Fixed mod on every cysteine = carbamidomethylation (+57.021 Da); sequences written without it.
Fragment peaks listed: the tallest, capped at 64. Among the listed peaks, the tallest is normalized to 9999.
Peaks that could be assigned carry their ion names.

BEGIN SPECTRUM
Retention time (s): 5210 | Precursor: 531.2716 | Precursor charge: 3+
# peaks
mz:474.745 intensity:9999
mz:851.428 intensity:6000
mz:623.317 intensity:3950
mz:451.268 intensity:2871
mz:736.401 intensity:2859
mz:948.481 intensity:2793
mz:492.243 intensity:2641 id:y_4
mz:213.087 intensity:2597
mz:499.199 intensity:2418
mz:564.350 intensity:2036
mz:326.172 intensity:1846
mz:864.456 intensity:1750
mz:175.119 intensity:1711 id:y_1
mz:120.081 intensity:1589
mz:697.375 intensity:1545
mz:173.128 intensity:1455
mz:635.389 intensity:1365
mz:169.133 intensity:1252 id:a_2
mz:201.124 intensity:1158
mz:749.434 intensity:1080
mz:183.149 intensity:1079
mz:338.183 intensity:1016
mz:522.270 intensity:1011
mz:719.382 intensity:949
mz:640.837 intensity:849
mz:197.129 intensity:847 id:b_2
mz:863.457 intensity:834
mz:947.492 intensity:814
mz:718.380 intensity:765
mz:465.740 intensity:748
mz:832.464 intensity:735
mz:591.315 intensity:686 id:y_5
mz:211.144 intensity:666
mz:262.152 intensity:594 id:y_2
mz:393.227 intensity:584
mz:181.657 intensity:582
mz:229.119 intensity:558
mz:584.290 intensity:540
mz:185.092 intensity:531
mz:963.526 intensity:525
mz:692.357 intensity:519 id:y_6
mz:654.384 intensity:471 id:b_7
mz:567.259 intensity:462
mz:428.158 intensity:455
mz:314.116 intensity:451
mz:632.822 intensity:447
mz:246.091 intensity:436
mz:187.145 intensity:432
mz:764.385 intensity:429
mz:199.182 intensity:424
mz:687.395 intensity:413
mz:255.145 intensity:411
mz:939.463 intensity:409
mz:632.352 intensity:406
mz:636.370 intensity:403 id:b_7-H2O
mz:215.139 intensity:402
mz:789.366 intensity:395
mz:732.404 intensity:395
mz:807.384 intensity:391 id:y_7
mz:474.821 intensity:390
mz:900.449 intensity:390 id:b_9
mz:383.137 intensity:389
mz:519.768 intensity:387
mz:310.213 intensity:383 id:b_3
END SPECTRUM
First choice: VPLVSSAMDTVTESR, very likely, 90%
Modified residues: none
Chemical formula: C66H114N18O25S
Theoretical neutral mass: 1590.7923 Da
Mass error: +0.4 ppm
Intensity explained: 13%
From protein: Inosine-5'-monophosphate dehydrogenase (guaB, P9WKI7)
Residues: 78-92
Taxon: Mycobacterium tuberculosis
Order taken from the database: V1-P2, V4-A7, T12-E13
Apparently also in the isolation window: LPDITEFAR, charge 2, m/z 531.29; its peaks: 211.144 -> b_2, 326.172 -> b_3, 393.227 -> y_3, 522.270 -> y_4, 623.317 -> y_5, 736.401 -> y_6, 851.428 -> y_7, 948.481 -> y_8

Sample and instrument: Material from Mycobacterium tuberculosis H37Rv was analysed. Cultures induced with anhydrotetracycline 36 h, labelled with azidohomoalanine 12 h; newly synthesized proteins captured on alkyne click-chemistry resin, on-column trypsin digestion; label-free LC-MS/MS on Orbitrap Eclipse. Protease used: trypsin. What were the spectra measured on? Orbitrap Eclipse.